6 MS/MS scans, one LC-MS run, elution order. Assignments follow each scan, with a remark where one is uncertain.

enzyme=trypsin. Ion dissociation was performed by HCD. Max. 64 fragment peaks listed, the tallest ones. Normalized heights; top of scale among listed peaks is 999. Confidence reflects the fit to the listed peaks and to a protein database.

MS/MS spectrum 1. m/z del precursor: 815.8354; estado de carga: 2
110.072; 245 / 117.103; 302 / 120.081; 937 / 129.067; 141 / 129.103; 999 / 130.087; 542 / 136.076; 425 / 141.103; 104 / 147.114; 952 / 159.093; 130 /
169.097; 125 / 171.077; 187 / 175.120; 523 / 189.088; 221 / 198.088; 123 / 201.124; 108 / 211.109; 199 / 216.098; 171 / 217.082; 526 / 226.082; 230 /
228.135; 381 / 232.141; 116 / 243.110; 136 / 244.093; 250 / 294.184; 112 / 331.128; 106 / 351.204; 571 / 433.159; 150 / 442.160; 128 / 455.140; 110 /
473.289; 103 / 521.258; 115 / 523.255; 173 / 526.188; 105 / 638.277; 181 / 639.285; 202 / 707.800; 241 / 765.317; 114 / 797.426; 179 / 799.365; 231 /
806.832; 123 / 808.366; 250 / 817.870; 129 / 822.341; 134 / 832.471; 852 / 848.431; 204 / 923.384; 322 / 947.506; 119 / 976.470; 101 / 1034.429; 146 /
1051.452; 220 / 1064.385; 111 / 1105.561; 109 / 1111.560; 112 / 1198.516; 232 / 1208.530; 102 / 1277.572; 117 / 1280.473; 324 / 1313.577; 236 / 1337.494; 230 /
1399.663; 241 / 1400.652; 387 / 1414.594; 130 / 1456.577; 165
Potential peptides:
1. TDTDFQTYNGDGFK with a sodium ion in place of a proton (+21.982 Da) (unlocalised) - 0.90
Peak annotations:
120.081	immonium F
129.103	y(1)-H2O
130.087	y(1)-NH3
136.076	immonium Y
147.114	y(1)
189.088	a(2)
217.082	b(2)
294.184	y(2)
351.204	y(3)
433.159	b(4)
707.800	y(12)++
765.317	y(13)++
806.832	p-H2O++
822.341	y(7)
923.384	y(8)
1034.429	y(9)-NH3
1051.452	y(9)
1198.516	y(10)
1280.473	b(11)
1337.494	b(12)
1414.594	y(12)

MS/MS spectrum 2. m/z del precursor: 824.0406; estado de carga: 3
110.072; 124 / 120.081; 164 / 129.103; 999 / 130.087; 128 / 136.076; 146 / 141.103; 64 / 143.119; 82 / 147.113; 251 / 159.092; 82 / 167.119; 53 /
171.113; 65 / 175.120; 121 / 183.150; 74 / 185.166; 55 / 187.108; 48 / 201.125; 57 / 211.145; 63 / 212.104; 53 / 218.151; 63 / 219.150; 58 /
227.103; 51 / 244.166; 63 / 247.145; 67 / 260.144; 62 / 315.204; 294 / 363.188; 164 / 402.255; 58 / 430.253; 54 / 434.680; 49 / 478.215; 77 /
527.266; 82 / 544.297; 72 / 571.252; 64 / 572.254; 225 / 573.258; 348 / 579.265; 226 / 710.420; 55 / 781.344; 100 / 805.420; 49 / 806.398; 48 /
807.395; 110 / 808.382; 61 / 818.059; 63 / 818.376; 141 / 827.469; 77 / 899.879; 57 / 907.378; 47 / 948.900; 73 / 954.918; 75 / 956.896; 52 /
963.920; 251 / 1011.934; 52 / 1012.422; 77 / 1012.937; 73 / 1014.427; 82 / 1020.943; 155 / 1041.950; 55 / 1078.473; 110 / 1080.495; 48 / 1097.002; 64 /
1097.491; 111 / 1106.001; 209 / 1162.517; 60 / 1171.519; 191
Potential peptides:
1. KMGINPIMMSAGELESGNAGEPAK + a calcium ion in place of two protons (+37.947 Da) (site open) - 0.40
Peak annotations:
129.103	y(1)-H2O
130.087	y(1)-NH3
147.113	y(1)
201.125	y(2)-NH3
218.151	y(2)
260.144	b(2)
315.204	y(3)
363.188	y(8)-H2O++
402.255	a(4)
430.253	b(4)
527.266	b(5)-NH3
544.297	b(5)
781.344	y(23)+++
818.376	p-NH3+++
954.918	y(19)-H2O++
963.920	y(19)++
1011.934	y(20)-H2O++
1012.422	y(20)-NH3++
1020.943	y(20)++
1078.473	b(21)++
1097.002	y(22)-H2O++
1097.491	y(22)-NH3++
1106.001	y(22)++
1162.517	b(23)++
1171.519	y(23)++

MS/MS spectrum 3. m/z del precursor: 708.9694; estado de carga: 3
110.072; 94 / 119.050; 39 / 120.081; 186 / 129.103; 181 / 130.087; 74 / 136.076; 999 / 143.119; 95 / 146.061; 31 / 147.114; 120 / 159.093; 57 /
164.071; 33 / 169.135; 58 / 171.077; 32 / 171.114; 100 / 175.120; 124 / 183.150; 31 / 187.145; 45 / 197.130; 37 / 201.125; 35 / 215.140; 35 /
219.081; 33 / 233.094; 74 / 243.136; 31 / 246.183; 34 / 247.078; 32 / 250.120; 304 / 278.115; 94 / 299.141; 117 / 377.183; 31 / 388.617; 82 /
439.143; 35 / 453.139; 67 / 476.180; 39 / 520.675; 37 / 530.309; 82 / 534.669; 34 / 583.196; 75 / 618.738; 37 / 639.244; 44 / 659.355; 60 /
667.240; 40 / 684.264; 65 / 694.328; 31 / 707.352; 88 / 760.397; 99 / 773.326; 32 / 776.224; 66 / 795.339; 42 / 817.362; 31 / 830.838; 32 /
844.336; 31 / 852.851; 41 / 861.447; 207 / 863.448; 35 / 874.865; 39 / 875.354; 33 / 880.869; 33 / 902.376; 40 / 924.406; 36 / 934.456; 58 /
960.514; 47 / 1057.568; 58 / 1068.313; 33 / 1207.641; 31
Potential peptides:
1. NYVDMDEYPVTTELQNR with a potassium ion in place of a proton (+37.956 Da) (unlocalised) - 0.90
Peak annotations:
136.076	immonium Y
169.135	PV-CO internal
175.120	y(1)
197.130	PV internal
201.125	VT internal
215.140	EL-CO internal
219.081	DM-CO internal
243.136	EL internal
247.078	DM internal
250.120	a(2)
278.115	b(2)
377.183	b(3)
530.309	y(4)
659.355	y(5)
760.397	y(6)
817.362	y(13)++
861.447	y(7)
874.865	y(14)++
924.406	y(15)++
960.514	y(8)
1057.568	y(9)

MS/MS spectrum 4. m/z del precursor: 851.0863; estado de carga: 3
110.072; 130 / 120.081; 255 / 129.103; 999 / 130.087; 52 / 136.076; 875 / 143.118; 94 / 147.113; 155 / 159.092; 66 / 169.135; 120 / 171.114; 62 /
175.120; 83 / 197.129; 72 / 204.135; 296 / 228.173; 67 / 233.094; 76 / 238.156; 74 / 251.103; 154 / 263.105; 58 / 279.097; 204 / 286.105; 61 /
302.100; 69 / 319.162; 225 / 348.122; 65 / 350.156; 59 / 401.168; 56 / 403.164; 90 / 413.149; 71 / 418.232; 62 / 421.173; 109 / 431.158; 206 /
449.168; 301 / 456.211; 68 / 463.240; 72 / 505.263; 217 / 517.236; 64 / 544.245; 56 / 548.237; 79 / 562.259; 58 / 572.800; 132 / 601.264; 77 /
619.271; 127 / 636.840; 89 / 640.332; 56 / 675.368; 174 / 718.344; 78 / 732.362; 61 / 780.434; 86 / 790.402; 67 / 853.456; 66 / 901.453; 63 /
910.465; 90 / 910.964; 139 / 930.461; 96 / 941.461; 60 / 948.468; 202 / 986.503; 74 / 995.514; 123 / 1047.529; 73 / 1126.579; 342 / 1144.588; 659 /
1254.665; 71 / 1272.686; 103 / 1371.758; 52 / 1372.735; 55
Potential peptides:
1. YDST(-h2o)LGIFDADVKPVGTDGISVDGK - 0.45
2. YDS(-h2o)TLGIFDADVKPVGTDGISVDGK - 0.40
The doubt is over which residue is modified.
Peak annotations for the first candidate:
120.081	immonium F
129.103	y(1)-H2O
130.087	y(1)-NH3
136.076	immonium Y
143.118	LG-CO internal
147.113	y(1)
169.135	T(-h2o)L-CO internal
171.114	LG internal
197.129	T(-h2o)L internal
204.135	y(2)
228.173	VK internal
251.103	a(2)
263.105	FD internal
279.097	b(2)
286.105	DST(-h2o) internal
302.100	DAD internal
319.162	y(3)
348.122	b(3)-H2O
401.168	DADV internal
418.232	y(4)
421.173	a(4)
431.158	b(4)-H2O
449.168	b(4)
505.263	y(5)
544.245	b(5)-H2O
562.259	b(5)
572.800	y(12)++
601.264	b(6)-H2O
619.271	b(6)
636.840	y(13)++
675.368	y(7)
732.362	b(7)
790.402	y(8)
901.453	y(18)-H2O++
910.465	y(18)++
910.964	y(18)++ 13C
930.461	y(10)-H2O
948.468	y(10)
986.503	y(20)-H2O++
995.514	y(20)++
1047.529	y(11)
1126.579	y(12)-H2O
1144.588	y(12)
1254.665	y(13)-H2O
1272.686	y(13)
1371.758	y(14)

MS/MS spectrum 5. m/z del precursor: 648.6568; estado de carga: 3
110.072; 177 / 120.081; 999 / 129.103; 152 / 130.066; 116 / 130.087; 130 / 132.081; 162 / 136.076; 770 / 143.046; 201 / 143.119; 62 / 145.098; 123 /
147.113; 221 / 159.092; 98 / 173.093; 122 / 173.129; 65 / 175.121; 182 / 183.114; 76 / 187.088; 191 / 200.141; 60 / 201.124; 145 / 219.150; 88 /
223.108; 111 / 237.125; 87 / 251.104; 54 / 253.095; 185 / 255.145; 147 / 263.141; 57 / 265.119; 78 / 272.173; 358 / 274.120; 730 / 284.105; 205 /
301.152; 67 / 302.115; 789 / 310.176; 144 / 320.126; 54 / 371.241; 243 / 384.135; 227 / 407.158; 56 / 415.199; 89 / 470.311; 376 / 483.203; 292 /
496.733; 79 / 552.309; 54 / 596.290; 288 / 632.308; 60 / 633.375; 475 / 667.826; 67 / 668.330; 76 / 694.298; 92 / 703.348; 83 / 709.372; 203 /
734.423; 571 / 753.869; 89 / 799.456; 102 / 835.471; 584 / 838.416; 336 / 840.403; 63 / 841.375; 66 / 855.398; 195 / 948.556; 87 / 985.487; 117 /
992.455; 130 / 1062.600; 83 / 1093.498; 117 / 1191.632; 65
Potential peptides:
1. DWLSSYENLTTYVVPR as its M+1 isotope - 0.99
Mods: none
Bond coverage: 12 of 15
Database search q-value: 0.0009
Residues the ladder does not order: D1-W2, S4-Y6
Peak annotations:
136.076	immonium Y
159.092	immonium W
173.129	LS-CO internal
175.121	y(1)
183.114	LS-H2O internal
201.124	LS internal
223.108	SY-CO internal
237.125	TY-CO internal
251.104	SY internal
255.145	y(2)-NH3
263.141	YV internal
265.119	TY internal
272.173	y(2)
274.120	a(2)
284.105	b(2)-H2O
302.115	b(2)
371.241	y(3)
407.158	YEN internal
415.199	b(3)
470.311	y(4)
633.375	y(5)
734.423	y(6)
835.471	y(7)
948.556	y(8)
1062.600	y(9)
1191.632	y(10)

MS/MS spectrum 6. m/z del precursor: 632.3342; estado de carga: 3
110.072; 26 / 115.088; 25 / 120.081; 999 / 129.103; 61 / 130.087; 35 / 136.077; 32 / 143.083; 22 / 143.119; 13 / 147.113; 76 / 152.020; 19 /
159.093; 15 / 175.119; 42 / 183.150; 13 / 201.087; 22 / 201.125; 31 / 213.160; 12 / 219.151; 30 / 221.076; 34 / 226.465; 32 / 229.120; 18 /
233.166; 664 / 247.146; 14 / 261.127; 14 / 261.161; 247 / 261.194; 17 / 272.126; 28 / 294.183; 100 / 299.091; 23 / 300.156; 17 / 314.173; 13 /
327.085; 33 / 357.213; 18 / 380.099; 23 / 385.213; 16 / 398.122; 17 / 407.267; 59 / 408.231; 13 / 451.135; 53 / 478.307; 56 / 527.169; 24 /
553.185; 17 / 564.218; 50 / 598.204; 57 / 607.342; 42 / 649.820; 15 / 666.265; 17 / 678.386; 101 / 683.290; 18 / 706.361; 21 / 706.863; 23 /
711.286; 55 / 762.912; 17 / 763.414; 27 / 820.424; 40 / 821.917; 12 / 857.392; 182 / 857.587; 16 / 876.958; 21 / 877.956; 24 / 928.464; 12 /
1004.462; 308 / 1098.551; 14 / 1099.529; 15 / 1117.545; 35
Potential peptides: unknown